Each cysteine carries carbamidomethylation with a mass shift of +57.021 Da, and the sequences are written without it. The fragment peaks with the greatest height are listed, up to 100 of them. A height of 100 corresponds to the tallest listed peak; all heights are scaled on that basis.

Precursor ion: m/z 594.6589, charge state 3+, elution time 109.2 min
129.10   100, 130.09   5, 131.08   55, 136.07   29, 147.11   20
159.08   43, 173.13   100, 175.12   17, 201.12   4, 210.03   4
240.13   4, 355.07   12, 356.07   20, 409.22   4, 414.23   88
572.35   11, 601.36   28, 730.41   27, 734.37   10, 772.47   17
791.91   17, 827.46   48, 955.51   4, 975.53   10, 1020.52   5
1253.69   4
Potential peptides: {"SALEKPLDTPEAQAALK": "90%"}
Modified residues: none | Formula: C78H132N20O27 | Theoretical neutral mass: 1780.9571 Da | Cleavages seen: 5 of 16 | From protein: Flagellar hook-associated protein FlgL (flgL, Q88ES3) | Taxon: Pseudomonas putida | Observed mass: 1780.955 Da | Order not fixed by the main ion series: S1-A2, L3-T9, A12-L16
What each peak is: y1-H2O 129.10, y1-NH3 130.09, a2 131.08, y1 147.11, b2 159.08, y8²⁺ 414.23, y6 601.36, y7 730.41, y8 827.46, b9 955.51

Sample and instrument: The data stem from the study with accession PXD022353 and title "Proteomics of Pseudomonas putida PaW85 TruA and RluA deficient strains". Material from Pseudomonas putida KT2440 was analysed. The sample: strain: PaW85 (KT2440 isogenic); material: whole cells; genotype: wild type; medium: M9 glucose + casamino acids; time: mid-log phase. Proteins were subjected to digestion with trypsin. The instrument was LTQ Orbitrap XL.